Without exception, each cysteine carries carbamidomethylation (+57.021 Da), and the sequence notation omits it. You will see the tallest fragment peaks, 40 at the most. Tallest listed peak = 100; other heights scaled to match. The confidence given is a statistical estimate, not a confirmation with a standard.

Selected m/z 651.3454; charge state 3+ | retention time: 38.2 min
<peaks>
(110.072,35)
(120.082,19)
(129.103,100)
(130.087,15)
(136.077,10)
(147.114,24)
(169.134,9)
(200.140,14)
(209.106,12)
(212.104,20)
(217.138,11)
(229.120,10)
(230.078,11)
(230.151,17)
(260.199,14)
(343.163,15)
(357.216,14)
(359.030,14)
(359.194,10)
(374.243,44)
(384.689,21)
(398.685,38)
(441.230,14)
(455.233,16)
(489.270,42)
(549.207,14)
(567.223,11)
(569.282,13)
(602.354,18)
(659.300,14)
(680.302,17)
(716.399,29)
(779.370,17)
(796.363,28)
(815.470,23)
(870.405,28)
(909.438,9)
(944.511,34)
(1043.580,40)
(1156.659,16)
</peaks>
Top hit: TKENDAHLVEVNLN[Deamidated]NIK
Est. probability: 90%
Other possibilities: TKENDAHLVEVNLNN[Deamidated]IK (5%)
Same sequence; the site is what is uncertain.
Modified residues: deamidation on N14
Formula: C83H138N24O30
Calculated monoisotopic mass: 1951.0011 Da
Precursor mass error: +6.8 ppm
Intensity explained: 71%
Protein match: Tropomodulin-3 (TMOD3, Q9NYL9)
Organism: Homo sapiens
Annotated peaks, taking the likeliest candidate:
mz,ion
110.072,imm(H)
129.103,y1-18
130.087,y1-17
147.114,y1
209.106,internal AH
229.120,internal VE
230.078,internal ND
230.151,b2
260.199,y2
343.163,internal EVN
357.216,y3-17
359.194,b3
374.243,y3
398.685,b7(2+)
489.270,y4
569.282,b10(2+)
602.354,y5
659.300,b6
716.399,y6
796.363,b7
815.470,y7
944.511,y8
1043.580,y9
1156.659,y10

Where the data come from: Organism of origin: Homo sapiens. Proteins were subjected to digestion with trypsin. Fragmentation used: HCD.